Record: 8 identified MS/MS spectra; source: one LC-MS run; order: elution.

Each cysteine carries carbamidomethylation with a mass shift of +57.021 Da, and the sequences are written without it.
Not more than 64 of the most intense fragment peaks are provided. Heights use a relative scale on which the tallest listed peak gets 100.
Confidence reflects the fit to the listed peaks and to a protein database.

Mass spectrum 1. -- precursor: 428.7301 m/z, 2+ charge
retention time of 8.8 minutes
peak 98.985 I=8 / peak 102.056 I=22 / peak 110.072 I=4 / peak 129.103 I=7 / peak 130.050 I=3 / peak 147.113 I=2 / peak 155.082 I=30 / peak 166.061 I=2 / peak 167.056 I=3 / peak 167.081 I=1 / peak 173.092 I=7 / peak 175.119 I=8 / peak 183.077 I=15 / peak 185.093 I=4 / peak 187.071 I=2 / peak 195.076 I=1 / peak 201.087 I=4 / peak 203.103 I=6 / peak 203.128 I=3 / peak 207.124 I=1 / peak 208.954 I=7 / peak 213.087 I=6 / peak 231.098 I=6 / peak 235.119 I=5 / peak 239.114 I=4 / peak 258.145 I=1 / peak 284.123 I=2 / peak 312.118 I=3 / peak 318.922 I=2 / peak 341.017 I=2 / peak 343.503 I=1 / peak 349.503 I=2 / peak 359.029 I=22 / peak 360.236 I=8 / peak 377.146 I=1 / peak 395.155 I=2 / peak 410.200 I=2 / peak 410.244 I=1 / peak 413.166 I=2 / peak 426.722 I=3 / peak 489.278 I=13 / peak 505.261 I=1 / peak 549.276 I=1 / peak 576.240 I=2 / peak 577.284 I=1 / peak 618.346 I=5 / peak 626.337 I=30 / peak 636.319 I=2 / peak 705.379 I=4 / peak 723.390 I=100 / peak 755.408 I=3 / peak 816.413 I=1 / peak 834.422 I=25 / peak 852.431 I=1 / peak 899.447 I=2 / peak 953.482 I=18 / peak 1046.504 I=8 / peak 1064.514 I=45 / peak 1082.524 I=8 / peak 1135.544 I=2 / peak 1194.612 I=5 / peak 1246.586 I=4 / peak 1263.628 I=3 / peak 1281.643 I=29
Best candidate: THLTEQK
ID confidence: 0.90
Close rivals: nothing close
Elemental formula: C36H61N11O13
Error: +0.7 ppm
Matched intensity: 9%
Annotation: y(1) at 147.113; y(4) at 505.261; y(5) at 618.346; y(6) at 755.408; b(2) at 239.114; y(1)-H2O at 129.103; y(2)-NH3 at 258.145; imm(E) at 102.056; imm(H) at 110.072

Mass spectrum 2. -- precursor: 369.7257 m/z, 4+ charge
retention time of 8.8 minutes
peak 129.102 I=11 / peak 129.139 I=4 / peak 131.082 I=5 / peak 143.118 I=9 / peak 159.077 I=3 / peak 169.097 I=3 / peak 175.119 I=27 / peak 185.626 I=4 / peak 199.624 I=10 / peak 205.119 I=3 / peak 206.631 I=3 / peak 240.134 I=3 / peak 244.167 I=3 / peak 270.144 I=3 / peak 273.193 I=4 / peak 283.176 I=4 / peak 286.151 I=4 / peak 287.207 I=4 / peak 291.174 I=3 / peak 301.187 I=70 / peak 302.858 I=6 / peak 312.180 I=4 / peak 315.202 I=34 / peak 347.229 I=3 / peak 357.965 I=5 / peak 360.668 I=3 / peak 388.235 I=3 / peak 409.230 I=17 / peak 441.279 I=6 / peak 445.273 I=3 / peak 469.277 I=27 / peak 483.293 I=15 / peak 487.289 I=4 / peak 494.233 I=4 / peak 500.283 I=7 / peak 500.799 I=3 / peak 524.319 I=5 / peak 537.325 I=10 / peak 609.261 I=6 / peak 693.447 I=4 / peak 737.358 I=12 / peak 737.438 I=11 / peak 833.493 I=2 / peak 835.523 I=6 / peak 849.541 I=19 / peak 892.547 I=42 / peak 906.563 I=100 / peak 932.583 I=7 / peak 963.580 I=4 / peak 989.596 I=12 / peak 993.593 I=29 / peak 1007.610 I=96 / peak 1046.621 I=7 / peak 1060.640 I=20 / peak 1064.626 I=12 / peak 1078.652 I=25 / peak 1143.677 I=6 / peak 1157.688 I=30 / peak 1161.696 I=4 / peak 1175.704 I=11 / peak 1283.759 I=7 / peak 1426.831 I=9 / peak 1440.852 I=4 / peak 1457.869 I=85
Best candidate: KTAPSIGGVKKPHR
ID confidence: 0.90
Close rivals: nothing close
Elemental formula: C65H114N22O17
Error: +0.3 ppm
Matched intensity: 27%
Annotation: y(1) at 175.119; y(2) at 312.180; y(3) at 409.230; y(3)^2+ at 205.119; y(4) at 537.325; y(10) at 1078.652; y(11) at 1175.704; b(3) at 301.187; b(4)^2+ at 199.624; y(10)-H2O at 1060.640; y(11)-H2O at 1157.688; b(3)-H2O at 283.176; b(13)-H2O at 1283.759; a(3) at 273.193; TAP internal at 270.144

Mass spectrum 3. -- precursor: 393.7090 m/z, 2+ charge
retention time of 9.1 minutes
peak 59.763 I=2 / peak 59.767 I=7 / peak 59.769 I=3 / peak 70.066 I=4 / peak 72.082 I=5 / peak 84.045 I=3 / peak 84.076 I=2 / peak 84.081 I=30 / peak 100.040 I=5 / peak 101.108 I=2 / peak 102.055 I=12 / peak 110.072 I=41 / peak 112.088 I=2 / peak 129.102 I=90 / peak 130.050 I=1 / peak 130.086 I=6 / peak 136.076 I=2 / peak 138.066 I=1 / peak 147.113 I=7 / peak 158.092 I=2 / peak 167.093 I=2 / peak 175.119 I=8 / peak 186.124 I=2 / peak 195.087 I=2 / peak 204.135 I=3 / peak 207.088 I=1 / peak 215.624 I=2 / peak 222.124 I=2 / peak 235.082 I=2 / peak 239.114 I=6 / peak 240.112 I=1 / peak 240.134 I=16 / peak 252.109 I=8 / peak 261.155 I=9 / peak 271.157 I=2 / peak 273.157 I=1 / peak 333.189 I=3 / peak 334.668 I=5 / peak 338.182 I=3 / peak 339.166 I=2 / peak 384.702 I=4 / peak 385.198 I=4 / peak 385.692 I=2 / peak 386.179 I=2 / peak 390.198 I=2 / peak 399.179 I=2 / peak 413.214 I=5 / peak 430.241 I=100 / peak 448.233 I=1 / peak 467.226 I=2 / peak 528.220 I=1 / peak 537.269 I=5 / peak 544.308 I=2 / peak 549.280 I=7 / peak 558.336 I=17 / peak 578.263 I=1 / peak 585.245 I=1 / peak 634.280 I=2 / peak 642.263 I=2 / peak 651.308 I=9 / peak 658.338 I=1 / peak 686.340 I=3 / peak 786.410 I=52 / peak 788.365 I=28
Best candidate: [Acetyl]-GEKPGTR
ID confidence: 0.95
Close rivals: nothing close
Elemental formula: C32H55N11O12
Error: +0.4 ppm
Matched intensity: 46%
Annotation: y(1) at 175.119; y(3) at 333.189; y(4) at 430.241; y(4)^2+ at 215.624; y(5) at 558.336; b(1) at 100.040; y(1)-NH3 at 158.092; y(4)-NH3 at 413.214; y(5)-NH3^2+ at 271.157; b(3)-H2O at 339.166; precursor-H2O^2+ at 384.702; precursor-NH3^2+ at 385.198; precursor at 786.410; imm(P) at 70.066; imm(E-H2O) at 84.045; imm(K-NH3) at 84.081; imm(K) at 101.108; imm(E) at 102.055; imm(R-NH3) at 112.088

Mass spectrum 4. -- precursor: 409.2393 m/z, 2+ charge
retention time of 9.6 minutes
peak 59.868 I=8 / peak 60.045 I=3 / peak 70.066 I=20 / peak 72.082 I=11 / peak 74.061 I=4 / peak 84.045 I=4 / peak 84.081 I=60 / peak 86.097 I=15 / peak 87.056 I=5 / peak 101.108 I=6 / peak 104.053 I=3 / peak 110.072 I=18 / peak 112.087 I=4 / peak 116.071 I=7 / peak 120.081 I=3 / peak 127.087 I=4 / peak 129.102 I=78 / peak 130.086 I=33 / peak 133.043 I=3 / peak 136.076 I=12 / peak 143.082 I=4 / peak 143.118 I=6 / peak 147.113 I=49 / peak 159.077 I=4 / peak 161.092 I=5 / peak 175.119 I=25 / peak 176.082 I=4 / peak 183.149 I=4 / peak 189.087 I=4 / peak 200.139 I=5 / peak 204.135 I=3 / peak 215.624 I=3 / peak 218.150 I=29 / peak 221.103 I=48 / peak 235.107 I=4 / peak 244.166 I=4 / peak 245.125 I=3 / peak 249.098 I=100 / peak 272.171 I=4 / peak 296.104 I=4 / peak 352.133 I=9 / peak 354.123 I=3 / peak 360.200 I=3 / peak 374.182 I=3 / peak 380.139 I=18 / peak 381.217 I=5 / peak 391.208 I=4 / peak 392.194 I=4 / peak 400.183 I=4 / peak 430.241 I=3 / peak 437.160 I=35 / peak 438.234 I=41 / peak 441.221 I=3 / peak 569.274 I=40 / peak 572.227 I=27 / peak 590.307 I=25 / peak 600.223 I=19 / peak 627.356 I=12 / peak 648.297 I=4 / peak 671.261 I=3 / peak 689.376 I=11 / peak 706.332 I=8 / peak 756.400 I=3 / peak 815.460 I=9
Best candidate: KVMVANR
ID confidence: 0.90
Close rivals: nothing close
Elemental formula: C34H64N12O9S
Error: +0.1 ppm
Matched intensity: 17%
Annotation: y(1) at 175.119; y(3) at 360.200; y(5) at 590.307; y(6) at 689.376; a(1) at 101.108; imm(V) at 72.082; imm(K-NH3) at 84.081; imm(N) at 87.056; imm(M) at 104.053; imm(R-NH3) at 112.087

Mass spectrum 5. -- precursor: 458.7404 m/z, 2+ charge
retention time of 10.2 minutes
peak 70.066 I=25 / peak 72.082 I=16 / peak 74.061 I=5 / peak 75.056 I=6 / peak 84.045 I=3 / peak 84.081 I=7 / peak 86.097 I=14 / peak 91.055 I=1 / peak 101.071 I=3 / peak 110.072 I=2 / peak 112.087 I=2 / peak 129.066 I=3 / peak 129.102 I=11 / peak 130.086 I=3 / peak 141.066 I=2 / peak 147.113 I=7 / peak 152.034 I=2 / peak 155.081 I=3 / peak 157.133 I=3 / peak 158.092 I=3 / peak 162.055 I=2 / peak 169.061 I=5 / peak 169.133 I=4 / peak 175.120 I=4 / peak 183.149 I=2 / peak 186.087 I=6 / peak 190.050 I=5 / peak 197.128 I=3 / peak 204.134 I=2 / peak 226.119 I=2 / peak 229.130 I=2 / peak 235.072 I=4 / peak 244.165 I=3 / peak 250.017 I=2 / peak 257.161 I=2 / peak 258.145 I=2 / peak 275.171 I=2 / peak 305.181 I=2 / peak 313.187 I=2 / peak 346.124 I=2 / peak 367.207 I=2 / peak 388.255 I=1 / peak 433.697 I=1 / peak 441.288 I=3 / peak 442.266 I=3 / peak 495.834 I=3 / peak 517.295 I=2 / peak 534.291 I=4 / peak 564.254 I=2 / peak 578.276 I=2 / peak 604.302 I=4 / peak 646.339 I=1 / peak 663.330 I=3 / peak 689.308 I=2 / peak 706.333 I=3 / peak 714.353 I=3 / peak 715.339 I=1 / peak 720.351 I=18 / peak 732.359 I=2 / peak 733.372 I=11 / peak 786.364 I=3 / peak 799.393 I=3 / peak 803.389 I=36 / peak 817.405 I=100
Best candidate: VPGETQTGK
ID confidence: 0.99
Close rivals: nothing close
Elemental formula: C38H65N11O15
Error: +0.1 ppm
Matched intensity: 56%
Annotation: y(1) at 147.113; y(2) at 204.134; y(3) at 305.181; y(5) at 534.291; y(6) at 663.330; y(7) at 720.351; y(8) at 817.405; b(2) at 197.128; y(1)-H2O at 129.102; y(1)-NH3 at 130.086; y(8)-H2O at 799.393; a(2) at 169.133; PG internal at 155.081; imm(P) at 70.066; imm(V) at 72.082; imm(T) at 74.061; imm(E-H2O) at 84.045; imm(K-NH3) at 84.081; imm(Q) at 101.071

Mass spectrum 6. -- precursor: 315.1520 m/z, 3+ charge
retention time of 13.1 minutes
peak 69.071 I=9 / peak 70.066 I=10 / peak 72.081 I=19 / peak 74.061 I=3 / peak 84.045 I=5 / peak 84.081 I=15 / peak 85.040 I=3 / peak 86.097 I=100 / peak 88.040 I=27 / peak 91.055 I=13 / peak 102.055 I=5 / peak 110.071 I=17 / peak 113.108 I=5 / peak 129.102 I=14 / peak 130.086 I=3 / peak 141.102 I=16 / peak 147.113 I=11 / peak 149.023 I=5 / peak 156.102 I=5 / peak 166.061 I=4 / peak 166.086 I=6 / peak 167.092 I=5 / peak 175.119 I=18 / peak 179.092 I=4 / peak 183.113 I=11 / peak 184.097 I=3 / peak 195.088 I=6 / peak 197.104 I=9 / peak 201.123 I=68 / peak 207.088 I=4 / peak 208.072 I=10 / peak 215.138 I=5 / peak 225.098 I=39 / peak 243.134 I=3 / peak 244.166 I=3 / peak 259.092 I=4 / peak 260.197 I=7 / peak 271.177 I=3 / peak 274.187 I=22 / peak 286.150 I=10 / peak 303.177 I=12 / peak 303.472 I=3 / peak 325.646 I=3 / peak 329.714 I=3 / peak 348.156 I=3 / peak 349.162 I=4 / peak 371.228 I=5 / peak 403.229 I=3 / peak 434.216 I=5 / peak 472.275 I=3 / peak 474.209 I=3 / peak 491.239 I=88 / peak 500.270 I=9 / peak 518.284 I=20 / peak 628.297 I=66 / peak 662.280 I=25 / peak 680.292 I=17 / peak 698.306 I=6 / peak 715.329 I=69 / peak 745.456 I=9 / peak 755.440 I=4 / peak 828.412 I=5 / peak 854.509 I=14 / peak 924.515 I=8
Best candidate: DLSHGMQR
ID confidence: 0.99
Close rivals: nothing close
Elemental formula: C37H62N14O13S
Error: +0.0 ppm
Matched intensity: 62%
Annotation: y(1) at 175.119; y(2) at 303.177; y(3) at 434.216; y(4) at 491.239; y(5) at 628.297; y(6) at 715.329; y(7) at 828.412; y(2)-NH3 at 286.150; y(4)-NH3 at 474.209; y(6)-NH3 at 698.306; y(6)-H2O^2+ at 349.162; a(1) at 88.040; a(2) at 201.123; HG-CO internal at 167.092; HG internal at 195.088; SH-CO internal at 197.104; SH-H2O internal at 207.088; SH internal at 225.098; imm(Q-NH3) at 84.045; imm(L/I) at 86.097; imm(H) at 110.071

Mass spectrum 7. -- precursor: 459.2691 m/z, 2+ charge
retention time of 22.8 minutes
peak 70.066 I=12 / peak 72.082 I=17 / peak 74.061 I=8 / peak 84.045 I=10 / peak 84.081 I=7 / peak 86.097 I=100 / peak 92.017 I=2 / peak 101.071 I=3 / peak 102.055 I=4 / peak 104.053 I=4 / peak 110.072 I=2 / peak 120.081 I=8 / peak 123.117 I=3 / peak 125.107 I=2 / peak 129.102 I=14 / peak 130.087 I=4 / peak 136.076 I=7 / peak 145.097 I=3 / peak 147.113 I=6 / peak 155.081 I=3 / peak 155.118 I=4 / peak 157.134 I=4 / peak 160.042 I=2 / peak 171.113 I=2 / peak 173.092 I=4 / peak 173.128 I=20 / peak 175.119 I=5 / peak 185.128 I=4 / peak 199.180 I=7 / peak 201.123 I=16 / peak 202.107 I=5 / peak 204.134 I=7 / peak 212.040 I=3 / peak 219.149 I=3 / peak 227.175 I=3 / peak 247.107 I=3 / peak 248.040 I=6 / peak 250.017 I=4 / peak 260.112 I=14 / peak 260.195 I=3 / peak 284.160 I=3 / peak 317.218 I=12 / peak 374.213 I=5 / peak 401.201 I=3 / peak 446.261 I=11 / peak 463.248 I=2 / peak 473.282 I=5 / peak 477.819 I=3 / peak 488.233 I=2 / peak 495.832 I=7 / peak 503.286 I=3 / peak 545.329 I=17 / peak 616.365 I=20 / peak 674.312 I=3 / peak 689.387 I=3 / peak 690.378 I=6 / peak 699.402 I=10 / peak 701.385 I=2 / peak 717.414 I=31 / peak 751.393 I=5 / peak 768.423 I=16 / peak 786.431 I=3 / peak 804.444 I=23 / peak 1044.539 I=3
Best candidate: LSTAVELGK
ID confidence: 0.99
Close rivals: nothing close
Elemental formula: C40H72N10O14
Error: +0.8 ppm
Matched intensity: 67%
Annotation: y(1) at 147.113; y(2) at 204.134; y(3) at 317.218; y(4) at 446.261; y(5) at 545.329; y(6) at 616.365; y(7) at 717.414; y(8) at 804.444; b(2) at 201.123; y(1)-H2O at 129.102; y(1)-NH3 at 130.087; y(7)-H2O at 699.402; y(8)-H2O at 786.431; b(3)-H2O at 284.160; a(2) at 173.128; TA-CO internal at 145.097; TA-H2O internal at 155.081; AV internal at 171.113; TA internal at 173.092; TAVE internal at 401.201; imm(V) at 72.082; imm(T) at 74.061; imm(E-H2O) at 84.045; imm(K-NH3) at 84.081; imm(L/I) at 86.097; imm(E) at 102.055

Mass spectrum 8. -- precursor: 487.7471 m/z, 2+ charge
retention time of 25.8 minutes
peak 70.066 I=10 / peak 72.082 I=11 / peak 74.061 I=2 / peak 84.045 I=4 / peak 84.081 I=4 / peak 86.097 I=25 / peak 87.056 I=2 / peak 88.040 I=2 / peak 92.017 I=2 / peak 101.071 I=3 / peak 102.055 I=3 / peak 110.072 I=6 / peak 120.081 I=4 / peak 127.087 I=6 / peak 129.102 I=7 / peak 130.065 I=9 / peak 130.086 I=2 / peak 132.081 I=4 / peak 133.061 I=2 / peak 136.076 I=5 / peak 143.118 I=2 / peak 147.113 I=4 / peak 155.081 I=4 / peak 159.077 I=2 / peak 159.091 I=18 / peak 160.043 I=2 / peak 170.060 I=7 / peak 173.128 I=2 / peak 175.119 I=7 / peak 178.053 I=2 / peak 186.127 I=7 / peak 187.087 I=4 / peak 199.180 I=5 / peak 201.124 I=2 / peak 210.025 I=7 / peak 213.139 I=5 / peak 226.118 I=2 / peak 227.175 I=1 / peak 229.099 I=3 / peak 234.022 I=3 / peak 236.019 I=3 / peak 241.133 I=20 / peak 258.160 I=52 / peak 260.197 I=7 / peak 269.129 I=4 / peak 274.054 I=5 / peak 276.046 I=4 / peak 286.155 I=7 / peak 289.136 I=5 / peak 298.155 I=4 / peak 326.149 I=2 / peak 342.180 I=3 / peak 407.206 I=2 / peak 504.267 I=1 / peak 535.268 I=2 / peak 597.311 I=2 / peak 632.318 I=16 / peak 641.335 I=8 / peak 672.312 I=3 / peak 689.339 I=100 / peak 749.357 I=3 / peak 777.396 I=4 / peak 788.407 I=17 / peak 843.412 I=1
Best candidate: WVGPQMTR
ID confidence: 0.99
Close rivals: nothing close
Elemental formula: C43H67N13O11S
Error: -0.7 ppm
Matched intensity: 56%
Annotation: y(1) at 175.119; y(3) at 407.206; y(4) at 535.268; y(5) at 632.318; y(6) at 689.339; y(7) at 788.407; b(2) at 286.155; y(6)-NH3 at 672.312; a(2) at 258.160; GP-CO internal at 127.087; GP internal at 155.081; PQ internal at 226.118; imm(P) at 70.066; imm(V) at 72.082; imm(T) at 74.061; imm(Q-NH3) at 84.045; imm(Q) at 101.071; imm(W) at 159.091

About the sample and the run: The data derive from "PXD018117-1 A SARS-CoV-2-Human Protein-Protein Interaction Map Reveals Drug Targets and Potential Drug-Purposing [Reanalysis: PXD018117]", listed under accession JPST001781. Proteolytic enzyme: trypsin. Acquisition was done on Q Exactive Plus.